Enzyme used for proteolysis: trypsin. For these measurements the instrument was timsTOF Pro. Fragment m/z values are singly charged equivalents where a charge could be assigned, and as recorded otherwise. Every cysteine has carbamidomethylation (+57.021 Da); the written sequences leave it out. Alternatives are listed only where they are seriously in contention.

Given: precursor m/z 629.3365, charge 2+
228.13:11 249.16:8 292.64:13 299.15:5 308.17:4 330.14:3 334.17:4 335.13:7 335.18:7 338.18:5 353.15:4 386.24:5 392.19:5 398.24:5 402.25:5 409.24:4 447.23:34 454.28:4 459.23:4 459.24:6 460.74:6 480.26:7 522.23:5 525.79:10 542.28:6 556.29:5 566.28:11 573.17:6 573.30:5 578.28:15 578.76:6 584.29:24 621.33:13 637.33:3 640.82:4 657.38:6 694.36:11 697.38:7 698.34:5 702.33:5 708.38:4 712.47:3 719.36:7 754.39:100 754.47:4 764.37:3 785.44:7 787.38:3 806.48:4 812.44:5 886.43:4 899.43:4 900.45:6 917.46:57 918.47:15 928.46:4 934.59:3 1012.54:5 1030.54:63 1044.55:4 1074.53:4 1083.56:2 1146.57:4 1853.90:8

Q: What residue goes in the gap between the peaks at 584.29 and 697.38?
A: The residue mass of leucine or isoleucine (L/I) is 113.08, which matches the gap of 113.09.

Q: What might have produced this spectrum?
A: LNLYGIHSGQR
Confidence in the match: 99%

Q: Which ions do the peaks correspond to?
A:
m/z 447.23: y4
m/z 584.29: y5
m/z 697.38: y6
m/z 754.39: y7
m/z 917.46: y8
m/z 459.23: y8²⁺
m/z 1030.54: y9
m/z 228.13: b2
m/z 1083.56: b10
m/z 542.28: b10²⁺
m/z 566.28: y5-H2O
m/z 1012.54: y9-H2O
m/z 334.17: int. LYG
m/z 338.18: int. IHS

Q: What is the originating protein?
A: Tenascin XB (Tnxb, A0A5F8MPH8), residues 2375 to 2385 (other genes whose proteins hold it: 1).

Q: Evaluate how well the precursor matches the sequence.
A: The theoretical value, m/z 629.3386, yields a relative error of -3.3 ppm.